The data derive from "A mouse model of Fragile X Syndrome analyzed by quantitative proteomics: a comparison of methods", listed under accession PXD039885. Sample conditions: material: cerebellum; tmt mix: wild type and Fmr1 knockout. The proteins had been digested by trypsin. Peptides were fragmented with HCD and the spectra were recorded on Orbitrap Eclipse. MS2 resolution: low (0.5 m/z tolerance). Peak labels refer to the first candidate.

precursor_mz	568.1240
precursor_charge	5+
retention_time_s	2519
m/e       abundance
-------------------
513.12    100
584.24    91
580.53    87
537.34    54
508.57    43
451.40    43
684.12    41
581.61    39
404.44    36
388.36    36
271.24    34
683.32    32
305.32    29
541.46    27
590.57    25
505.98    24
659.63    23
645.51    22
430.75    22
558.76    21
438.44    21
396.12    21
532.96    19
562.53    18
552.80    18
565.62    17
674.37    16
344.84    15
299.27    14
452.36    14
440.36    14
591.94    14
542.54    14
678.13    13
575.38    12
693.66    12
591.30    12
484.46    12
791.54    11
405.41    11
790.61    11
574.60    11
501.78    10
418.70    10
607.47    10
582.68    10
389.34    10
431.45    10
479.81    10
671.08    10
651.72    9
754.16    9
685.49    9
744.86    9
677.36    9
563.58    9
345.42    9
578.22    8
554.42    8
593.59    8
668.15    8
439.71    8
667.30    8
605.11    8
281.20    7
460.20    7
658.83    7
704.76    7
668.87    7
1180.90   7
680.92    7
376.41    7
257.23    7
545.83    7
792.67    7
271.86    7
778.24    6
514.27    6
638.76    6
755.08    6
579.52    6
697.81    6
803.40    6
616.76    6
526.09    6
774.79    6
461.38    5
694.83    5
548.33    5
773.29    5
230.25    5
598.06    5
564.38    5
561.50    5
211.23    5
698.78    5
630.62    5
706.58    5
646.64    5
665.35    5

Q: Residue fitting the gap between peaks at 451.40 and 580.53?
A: For a gap of 129.13, the match is glutamate (E), with residue mass 129.04.

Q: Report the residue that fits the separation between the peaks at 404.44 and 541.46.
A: Between the peaks lies a gap of 137.02, matching histidine (H), for which the residue mass is 137.06.

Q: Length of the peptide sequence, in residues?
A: Length: 16 residues.

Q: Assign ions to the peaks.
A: y1 +K(+304.21) (451.40); y2 +E (580.53); y3 +L (693.66); y4 +P (790.61); y4^2+ (396.12); y10^3+ (591.94); b1 +(+304.21)-V (404.44); b2 +H (541.46); b2^2+ (271.24); b3^2+ +F (344.84); b4^2+ +F (418.70); b6^2+ +TQ (532.96); b7^2+ +D (590.57); b12^3+ (683.32); y2-H2O (562.53); a1 (376.41); b1 iso1 (405.41); y1 iso1 (452.36); y2-H2O iso1 (563.58); y2 iso1 (581.61); y3 iso1 (694.83)

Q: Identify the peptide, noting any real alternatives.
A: (+304.21)-VHFFTQDHK(+304.21)PSNPLEK(+304.21)
Posterior probability: 99%

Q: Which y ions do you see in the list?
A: y1, y2, y3, y4 and y10.